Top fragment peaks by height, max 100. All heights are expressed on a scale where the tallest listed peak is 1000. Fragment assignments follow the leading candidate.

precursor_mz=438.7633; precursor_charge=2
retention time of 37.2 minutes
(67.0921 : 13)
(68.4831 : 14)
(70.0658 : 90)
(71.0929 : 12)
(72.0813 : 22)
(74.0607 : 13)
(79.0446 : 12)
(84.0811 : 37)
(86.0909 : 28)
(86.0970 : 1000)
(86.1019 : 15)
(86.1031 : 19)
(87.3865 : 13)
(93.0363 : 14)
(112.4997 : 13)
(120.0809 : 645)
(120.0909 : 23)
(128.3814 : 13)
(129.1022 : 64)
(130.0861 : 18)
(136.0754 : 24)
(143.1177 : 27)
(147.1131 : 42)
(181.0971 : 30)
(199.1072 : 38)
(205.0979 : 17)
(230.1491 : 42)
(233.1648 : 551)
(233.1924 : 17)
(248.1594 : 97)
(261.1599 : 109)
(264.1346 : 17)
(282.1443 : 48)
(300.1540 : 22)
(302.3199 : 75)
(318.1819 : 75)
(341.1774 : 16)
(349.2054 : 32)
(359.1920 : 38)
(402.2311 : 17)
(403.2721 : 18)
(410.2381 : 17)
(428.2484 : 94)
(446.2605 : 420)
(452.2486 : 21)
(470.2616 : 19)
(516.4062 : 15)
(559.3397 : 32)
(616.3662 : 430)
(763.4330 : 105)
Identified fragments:
147.1131	y1 +K
248.1594	y2 +T
349.2054	y3 +T
446.2605	y4 +P
559.3397	y5 +L
616.3662	y6 +G
763.4330	y7 +F
261.1599	b2 +LF
318.1819	b3 +G
129.1022	y1-H2O
130.0861	y1-NH3
230.1491	y2-H2O
428.2484	y4-H2O
233.1648	a2
181.0971	PT-H2O internal
199.1072	PT internal
205.0979	FG internal
282.1443	PTT-H2O internal
300.1540	PTT internal
70.0658	P immonium
74.0607	T immonium
84.0811	K-NH3 immonium
86.0970	L/I immonium
120.0809	F immonium
Interpretation: LFGLPTTK
Chance of being right: 0.99
Next best: none
Mods: none; Formula: C42H69N9O11; Monoisotopic mass: 875.5117 Da; Error: +0.4 ppm; Share of listed intensity explained: 88%

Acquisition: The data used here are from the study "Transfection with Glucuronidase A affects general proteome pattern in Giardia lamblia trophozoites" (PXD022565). The sample material stems from Giardia duodenalis assemblage B. Conditions of this sample: strain: WBC6; material: trophozoites; genotype: wild type (untransfected); medium: modified TYI-S-33. Digestion protease: trypsin. Instrument = Q Exactive HF; fragmentation = HCD.